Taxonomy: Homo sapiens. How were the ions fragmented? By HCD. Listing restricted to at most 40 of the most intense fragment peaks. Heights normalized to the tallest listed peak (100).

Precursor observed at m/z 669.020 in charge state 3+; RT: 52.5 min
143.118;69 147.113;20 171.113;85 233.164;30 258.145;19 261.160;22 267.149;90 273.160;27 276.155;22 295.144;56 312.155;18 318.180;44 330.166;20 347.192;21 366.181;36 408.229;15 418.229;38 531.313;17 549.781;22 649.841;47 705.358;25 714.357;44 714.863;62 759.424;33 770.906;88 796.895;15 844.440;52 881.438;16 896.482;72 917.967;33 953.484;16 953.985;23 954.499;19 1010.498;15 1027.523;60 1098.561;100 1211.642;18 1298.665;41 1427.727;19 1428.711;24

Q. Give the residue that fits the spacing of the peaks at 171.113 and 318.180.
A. The peaks are 147.067 apart, matching phenylalanine (F) with residue mass 147.068.

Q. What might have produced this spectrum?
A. VAFFLESIAMHDIIAAEK
Confidence: high

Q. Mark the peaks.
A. 143.118 (a2); 147.113 (y1); 171.113 (b2); 233.164 (int. FL-CO); 258.145 (y2-H2O); 261.160 (int. FL); 267.149 (int. FF-CO); 276.155 (y2); 295.144 (int. FF); 318.180 (b3); 330.166 (y3-NH3); 347.192 (y3); 366.181 (int. AFF); 408.229 (int. FFL); 418.229 (y4); 531.313 (y5); 549.781 (y10(2+)); 649.841 (y12(2+)); 705.358 (y13-H2O(2+)); 714.357 (y13(2+)); 714.863 (y13(2+) isotope); 759.424 (y7); 770.906 (y14(2+)); 844.440 (y15(2+)); 896.482 (y8); 917.967 (y16(2+)); 953.484 (y17(2+)); 953.985 (y17(2+) isotope); 1010.498 (y9-NH3); 1027.523 (y9); 1098.561 (y10); 1211.642 (y11); 1298.665 (y12); 1427.727 (y13)

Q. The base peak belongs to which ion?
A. m/z 1098.561, ion y10, the last 10 residues (AMHDIIAAEK), charge 1+.